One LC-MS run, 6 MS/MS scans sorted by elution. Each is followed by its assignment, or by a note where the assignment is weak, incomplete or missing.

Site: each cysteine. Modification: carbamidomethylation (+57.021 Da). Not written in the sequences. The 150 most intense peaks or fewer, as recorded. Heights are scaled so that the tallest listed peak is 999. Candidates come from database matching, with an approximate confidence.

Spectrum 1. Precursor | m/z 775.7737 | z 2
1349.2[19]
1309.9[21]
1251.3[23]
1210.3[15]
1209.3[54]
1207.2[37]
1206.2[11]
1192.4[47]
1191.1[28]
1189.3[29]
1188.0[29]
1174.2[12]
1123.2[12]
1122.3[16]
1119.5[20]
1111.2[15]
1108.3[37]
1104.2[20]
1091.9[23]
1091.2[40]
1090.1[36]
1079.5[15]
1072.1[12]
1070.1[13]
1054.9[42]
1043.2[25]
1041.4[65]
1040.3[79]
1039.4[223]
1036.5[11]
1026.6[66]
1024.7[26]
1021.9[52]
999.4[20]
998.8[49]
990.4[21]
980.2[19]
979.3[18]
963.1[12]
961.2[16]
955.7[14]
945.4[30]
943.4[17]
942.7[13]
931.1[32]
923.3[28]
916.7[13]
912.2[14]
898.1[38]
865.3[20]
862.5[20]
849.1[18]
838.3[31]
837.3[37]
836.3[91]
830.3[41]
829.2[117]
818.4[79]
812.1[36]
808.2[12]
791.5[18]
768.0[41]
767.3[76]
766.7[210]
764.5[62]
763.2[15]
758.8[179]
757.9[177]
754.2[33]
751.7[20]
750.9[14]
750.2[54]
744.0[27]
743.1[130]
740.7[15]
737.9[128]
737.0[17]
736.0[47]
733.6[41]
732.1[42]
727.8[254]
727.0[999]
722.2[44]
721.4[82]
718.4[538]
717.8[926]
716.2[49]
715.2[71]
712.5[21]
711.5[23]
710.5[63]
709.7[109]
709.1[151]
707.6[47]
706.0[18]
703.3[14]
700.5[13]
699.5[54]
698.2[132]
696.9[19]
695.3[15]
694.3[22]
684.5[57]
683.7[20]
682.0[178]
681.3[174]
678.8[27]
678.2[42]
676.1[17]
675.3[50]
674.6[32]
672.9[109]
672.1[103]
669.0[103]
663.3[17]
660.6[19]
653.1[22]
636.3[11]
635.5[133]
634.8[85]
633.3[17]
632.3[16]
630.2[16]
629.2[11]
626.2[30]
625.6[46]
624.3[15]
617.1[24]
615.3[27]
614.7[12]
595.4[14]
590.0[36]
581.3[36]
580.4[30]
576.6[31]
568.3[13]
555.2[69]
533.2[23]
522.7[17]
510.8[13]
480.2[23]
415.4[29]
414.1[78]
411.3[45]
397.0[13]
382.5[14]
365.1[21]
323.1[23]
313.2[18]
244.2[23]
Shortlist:
#1 SPCS(ph)PLNCGSS(ph)PK (90%)
#2 SPCS(ph)PLNCGS(ph)SPK (5%)
Peaks accounted for (first sequence):
244.2,y2
411.3,y3
414.1,b4-H3PO4
480.2,y4-H2O
555.2,y5
624.3,b6-H3PO4
634.8,y11-H3PO4(2+)
698.2,y6-NH3
715.2,y6
727.0,p-H3PO4(2+)
766.7,p-H2O(2+)
818.4,b7-H2O
829.2,y7
830.3,y7+i
836.3,b7
837.3,b7+i
1039.4,y9
1040.3,y9+i
1209.3,b11-H3PO4
1210.3,b11-H3PO4+i

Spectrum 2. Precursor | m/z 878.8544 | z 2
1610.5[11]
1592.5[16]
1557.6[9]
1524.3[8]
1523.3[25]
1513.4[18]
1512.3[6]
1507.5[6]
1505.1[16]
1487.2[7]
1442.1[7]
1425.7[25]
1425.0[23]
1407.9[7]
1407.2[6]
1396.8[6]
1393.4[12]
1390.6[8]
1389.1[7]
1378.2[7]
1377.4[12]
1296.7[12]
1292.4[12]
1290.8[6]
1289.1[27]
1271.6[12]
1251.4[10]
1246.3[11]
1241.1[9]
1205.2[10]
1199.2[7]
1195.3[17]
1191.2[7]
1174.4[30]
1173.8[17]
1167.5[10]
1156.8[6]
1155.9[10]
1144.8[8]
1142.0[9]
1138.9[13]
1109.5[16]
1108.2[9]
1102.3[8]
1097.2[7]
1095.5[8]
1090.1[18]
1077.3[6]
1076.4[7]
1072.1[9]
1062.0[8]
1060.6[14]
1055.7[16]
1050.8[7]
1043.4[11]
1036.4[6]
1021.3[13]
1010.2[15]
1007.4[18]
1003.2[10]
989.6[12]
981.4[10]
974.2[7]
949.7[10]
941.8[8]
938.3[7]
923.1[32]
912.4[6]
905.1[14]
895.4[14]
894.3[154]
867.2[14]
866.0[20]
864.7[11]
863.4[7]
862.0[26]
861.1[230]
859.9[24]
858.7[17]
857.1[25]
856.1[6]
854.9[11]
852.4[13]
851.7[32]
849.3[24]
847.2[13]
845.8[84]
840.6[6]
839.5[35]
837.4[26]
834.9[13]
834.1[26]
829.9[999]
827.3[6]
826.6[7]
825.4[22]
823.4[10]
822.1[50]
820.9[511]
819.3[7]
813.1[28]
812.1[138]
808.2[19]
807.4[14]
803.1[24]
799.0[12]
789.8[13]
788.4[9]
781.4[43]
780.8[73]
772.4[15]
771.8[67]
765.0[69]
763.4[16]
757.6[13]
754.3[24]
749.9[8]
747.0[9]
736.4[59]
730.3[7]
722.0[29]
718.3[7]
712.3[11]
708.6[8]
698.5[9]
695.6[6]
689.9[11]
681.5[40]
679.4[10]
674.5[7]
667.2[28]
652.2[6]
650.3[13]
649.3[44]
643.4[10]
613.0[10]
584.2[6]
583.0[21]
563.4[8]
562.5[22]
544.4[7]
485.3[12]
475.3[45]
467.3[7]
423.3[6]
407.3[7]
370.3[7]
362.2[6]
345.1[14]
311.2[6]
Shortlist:
#1 AQS(ph)TDS(ph)LGTSSSLQSK (90%)
#2 AQST(ph)DS(ph)LGTSSSLQSK (10%)
Peaks accounted for (first sequence):
475.3,y4
562.5,y5
563.4,y5+i
583.0,b5
584.2,b5+i
649.3,y6
650.3,y6+i
722.0,a6
736.4,y7
765.0,b7-H3PO4
829.9,p-H3PO4(2+)
837.4,y8
845.8,b7-NH3
894.3,y9
895.4,y9+i
923.1,b9-H3PO4
1174.4,y11
1425.7,b14-H3PO4

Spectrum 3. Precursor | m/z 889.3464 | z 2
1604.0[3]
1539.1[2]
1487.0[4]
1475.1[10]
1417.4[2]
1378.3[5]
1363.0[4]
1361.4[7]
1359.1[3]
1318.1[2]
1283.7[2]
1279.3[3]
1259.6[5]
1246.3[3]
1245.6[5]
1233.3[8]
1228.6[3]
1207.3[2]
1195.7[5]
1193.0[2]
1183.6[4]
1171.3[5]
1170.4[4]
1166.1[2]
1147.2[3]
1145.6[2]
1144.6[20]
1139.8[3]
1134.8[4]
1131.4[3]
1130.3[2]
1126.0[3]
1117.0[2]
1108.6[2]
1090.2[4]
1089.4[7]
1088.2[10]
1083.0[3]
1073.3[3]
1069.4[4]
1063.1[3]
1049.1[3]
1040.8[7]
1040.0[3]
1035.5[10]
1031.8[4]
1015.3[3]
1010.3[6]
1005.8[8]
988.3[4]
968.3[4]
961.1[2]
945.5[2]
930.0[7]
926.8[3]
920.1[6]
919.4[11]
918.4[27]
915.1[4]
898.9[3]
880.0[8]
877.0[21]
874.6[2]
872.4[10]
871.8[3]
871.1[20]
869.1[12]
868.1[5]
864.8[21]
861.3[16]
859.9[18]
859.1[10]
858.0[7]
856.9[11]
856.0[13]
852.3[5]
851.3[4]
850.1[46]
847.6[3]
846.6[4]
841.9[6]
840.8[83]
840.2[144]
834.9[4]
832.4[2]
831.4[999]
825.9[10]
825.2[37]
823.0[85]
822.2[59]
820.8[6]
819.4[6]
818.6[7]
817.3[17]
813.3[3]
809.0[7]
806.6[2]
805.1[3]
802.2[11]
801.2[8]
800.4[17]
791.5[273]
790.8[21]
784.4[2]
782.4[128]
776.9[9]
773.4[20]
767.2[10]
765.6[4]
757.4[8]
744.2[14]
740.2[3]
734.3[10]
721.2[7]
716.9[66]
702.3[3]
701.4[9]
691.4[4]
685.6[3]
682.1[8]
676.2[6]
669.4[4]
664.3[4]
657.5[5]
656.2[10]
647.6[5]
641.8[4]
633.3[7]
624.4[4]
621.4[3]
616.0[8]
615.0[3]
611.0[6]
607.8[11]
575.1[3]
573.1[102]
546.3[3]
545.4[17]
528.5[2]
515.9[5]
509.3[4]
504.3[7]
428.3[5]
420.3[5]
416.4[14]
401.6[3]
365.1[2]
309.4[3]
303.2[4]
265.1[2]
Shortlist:
#1 (pyro)-QTS(ph)SS(ph)PEGCGVEIKR (35%)
#2 (pyro)-QTSS(ph)S(ph)PEGCGVEIKR (30%)
#3 (pyro)-QT(ph)SSS(ph)PEGCGVEIKR (20%)
Peaks accounted for (first sequence):
573.1,y10(2+)
840.2,p-H3PO4(2+)
918.4,y8
919.4,y8+i
1144.6,y10
1145.6,y10+i

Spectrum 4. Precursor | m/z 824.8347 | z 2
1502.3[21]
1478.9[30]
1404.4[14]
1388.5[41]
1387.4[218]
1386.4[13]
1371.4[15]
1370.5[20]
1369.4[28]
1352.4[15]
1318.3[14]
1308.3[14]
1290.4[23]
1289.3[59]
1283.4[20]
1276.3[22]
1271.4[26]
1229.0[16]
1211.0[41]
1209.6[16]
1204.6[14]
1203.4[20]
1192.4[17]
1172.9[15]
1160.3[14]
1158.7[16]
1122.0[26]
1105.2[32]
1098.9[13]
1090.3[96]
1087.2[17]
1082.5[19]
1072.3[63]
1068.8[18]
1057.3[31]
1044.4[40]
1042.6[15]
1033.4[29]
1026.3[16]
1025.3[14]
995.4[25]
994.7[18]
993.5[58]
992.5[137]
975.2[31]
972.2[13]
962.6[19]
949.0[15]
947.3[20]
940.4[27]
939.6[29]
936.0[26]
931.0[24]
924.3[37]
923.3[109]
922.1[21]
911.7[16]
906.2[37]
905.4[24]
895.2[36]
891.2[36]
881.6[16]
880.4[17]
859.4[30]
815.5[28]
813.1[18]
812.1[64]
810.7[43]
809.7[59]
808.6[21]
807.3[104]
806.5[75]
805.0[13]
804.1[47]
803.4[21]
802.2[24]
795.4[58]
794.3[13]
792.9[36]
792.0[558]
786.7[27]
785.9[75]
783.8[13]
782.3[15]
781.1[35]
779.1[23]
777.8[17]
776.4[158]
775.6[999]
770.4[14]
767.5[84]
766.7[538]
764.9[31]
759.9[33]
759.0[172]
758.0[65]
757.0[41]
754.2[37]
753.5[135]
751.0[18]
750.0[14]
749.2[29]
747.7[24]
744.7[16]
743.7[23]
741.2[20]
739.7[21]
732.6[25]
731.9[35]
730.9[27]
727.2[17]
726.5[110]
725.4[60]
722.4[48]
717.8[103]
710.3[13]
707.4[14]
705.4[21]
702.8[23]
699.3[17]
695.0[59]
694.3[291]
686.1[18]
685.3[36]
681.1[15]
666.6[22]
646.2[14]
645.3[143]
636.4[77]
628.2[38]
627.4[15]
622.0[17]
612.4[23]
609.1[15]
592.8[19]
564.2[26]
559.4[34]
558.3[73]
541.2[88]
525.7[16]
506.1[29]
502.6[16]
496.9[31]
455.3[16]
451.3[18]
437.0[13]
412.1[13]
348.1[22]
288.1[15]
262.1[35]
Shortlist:
#1 TCPSLS(ph)PTS(ph)PLSNK (98%)
Peaks accounted for:
262.1,b2
348.1,y3
541.2,b5-H2O or y5-NH3
558.3,y5
628.2,b6-H3PO4
645.3,y12-H3PO4(2+)
694.3,y12(2+)
775.6,p-H3PO4(2+)
923.3,y8
992.5,y9-H3PO4
993.5,y9-H3PO4+i
1072.3,y9-H2O
1090.3,y9 or b10-H3PO4
1283.4,b11-H2O
1387.4,y12
1502.3,b13

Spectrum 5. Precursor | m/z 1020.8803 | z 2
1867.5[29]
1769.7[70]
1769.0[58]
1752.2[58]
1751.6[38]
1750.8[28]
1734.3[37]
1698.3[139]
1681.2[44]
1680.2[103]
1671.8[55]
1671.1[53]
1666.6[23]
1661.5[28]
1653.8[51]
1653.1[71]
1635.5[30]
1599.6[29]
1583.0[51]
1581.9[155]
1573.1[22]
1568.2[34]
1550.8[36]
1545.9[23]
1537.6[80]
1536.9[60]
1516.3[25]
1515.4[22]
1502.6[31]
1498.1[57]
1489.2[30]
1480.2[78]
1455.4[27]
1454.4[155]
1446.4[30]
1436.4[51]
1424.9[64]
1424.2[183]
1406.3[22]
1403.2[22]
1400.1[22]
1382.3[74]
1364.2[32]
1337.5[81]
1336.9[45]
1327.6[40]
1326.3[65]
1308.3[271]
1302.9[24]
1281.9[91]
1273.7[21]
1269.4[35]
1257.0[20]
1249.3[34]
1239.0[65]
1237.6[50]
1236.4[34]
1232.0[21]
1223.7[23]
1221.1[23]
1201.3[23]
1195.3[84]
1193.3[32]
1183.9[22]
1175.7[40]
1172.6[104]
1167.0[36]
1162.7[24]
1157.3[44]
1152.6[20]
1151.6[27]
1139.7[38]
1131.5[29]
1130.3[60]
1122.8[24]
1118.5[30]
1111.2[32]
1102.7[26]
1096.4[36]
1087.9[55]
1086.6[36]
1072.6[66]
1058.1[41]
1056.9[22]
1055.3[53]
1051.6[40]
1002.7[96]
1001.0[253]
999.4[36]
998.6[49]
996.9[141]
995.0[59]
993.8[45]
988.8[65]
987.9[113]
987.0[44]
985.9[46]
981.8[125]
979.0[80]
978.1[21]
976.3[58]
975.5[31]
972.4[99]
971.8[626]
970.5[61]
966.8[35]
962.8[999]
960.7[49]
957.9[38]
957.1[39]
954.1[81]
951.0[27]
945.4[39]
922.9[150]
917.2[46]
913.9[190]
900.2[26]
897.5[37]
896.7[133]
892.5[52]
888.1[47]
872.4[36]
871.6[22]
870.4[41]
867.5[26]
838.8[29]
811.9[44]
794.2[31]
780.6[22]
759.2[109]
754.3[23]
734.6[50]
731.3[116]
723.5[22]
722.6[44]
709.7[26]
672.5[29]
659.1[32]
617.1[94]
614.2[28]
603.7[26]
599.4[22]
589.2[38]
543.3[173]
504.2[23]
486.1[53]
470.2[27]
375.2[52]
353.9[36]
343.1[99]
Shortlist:
#1 MNEEISS(ph)DS(ph)ESESLAPR (45%)
#2 MNEEISS(ph)DSES(ph)ESLAPR (30%)
#3 MNEEIS(ph)SDS(ph)ESESLAPR (5%)
#4 MNEEIS(ph)S(ph)DSESESLAPR (5%)
Peaks accounted for (first sequence):
343.1,y3
486.1,b4-H2O
543.3,y5
589.2,a5
617.1,b5
759.2,y7
971.8,p-H3PO4(2+)
1326.3,y12-H3PO4
1337.5,y11
1406.3,y12-H2O
1424.2,y12
1666.6,y14
1698.3,b14

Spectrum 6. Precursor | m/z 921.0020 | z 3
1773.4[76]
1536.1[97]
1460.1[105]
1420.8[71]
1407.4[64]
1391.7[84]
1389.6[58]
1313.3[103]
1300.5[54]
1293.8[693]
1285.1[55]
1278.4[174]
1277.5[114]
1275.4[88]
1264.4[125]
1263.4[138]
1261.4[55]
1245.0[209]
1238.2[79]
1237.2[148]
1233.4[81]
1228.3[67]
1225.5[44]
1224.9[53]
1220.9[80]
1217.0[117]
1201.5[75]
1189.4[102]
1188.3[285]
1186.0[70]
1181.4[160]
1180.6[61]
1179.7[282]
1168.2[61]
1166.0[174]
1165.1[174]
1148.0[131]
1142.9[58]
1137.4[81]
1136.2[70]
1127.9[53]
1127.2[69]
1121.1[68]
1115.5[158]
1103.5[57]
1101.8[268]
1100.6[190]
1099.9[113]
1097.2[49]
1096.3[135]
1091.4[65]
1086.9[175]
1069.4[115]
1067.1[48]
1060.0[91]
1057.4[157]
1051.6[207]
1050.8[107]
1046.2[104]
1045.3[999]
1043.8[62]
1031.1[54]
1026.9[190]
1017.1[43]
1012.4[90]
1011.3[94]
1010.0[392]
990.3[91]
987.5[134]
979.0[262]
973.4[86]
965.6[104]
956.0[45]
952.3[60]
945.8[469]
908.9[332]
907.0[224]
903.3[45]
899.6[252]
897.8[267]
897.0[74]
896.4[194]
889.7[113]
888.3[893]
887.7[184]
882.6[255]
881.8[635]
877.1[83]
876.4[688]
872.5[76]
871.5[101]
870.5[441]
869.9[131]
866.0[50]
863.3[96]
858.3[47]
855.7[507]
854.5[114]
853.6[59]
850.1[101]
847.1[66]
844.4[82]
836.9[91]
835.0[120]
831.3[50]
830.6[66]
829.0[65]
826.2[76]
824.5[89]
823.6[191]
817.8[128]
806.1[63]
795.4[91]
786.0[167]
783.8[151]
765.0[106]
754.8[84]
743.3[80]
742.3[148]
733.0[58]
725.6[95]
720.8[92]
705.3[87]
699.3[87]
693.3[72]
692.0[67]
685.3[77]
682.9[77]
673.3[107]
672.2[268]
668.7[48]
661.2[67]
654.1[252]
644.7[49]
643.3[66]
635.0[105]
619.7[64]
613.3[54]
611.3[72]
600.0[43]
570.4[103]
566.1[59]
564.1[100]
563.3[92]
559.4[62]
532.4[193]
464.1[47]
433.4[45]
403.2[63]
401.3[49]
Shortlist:
#1 TEEAGALAQDEYEEDS(ph)S(ph)DEEDIR (98%)
Peaks accounted for:
403.2,y3
532.4,y4
559.4,b6
643.3,y5-H2O
672.2,b7
673.3,b7+i
693.3,y11-H3PO4(2+)
742.3,y11(2+)
854.5,b9-NH3
897.0,y14-H3PO4(2+)
945.8,y14(2+)
1010.0,y15(2+)
1045.3,y16(2+)
1050.8,b18(2+)
1101.8,y17(2+)
1115.5,b11 or b19(2+)
1137.4,y18(2+)
1201.5,y20(2+)
1217.0,y21-H3PO4(2+)
1225.5,y9
1245.0,b22-H3PO4(2+)
1278.4,b12
1293.8,b22(2+)
1389.6,b13-H2O

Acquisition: The origin of the sample is Mus musculus. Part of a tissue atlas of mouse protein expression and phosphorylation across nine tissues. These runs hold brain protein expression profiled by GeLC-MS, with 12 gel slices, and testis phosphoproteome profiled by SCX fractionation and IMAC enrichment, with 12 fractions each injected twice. Experimental condition: run type: fraction series; material: testis; extract: phosphopeptides, SCX-IMAC enrichment; fraction: 2. Enzymatic digestion was performed using trypsin. Instrument: LTQ Orbitrap, CID. Fragment m/z values are accurate only to about 0.5.